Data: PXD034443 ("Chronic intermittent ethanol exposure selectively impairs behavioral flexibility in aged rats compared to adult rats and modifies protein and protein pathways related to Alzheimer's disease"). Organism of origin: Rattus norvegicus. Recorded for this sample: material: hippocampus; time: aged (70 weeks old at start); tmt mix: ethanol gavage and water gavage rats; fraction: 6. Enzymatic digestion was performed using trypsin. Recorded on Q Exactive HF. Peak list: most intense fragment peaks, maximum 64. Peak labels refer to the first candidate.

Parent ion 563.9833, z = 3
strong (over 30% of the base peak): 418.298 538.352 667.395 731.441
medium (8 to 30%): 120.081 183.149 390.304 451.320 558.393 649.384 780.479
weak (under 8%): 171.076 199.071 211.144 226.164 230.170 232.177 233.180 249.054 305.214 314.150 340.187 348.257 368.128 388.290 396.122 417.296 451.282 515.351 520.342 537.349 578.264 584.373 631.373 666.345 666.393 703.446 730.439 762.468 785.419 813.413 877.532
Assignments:
F immonium: 120.081
int. PI-CO: 183.149
int. PI: 211.144
y1++: 226.164
int. PC[Trioxidation]: 249.054
cleaved tag: 305.214
int. PIE: 340.187
a1: 390.304
int. PC[Trioxidation]F: 396.122
b1: 418.298
y1: 451.320
b2: 515.351
y2-H2O: 520.342
y2: 538.352
y3-H2O: 649.384
b3: 666.345
y3: 667.395
y4-H2O: 762.468
y4: 780.479
a4: 785.419
b4: 813.413
y5: 877.532
Best hit: [TMTpro]-IPC[Trioxidation]FPIESK[TMTpro] [90%]
PTMs: a TMTpro tag on the N-terminus, trioxidation on C3 and a TMTpro tag on K9; Elemental formula: C64[13C]14H126N12[15N]4O22S; Theoretical neutral mass: 1688.9304 Da; Cleavages seen: 8 of 8; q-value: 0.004; Protein match: Microtubule-associated protein 2 (Map2, P15146); Residues: 759-767; Residues the ladder does not order: none